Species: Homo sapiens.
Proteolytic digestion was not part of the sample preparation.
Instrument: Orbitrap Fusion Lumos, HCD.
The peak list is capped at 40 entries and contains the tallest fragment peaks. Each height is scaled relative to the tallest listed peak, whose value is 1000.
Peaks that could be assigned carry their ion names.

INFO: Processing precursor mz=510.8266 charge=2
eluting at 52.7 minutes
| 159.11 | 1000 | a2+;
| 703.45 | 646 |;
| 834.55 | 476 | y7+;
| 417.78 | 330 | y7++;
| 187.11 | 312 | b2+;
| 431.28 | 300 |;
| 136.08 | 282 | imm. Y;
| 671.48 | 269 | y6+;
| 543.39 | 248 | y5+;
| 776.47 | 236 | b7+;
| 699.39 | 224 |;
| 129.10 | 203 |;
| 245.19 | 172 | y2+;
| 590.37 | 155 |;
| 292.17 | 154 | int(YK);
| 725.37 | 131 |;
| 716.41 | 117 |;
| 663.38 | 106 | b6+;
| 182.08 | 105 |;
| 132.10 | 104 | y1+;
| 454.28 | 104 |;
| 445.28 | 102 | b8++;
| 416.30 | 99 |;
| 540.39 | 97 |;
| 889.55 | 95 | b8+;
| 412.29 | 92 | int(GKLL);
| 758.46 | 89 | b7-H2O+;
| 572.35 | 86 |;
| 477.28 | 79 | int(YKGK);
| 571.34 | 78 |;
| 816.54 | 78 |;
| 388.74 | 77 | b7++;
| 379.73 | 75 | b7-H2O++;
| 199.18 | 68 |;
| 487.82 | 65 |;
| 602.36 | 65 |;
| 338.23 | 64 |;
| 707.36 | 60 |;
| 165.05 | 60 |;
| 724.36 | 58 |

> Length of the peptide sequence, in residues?
It contains 9 residues.

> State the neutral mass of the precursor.
1019.639 Da, which is the difference m/z − 1.00728 multiplied by 2.

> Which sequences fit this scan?
#1 SVYKGKLLI	0.99

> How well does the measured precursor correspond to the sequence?
Computed m/z 510.8262, giving +0.7 ppm error.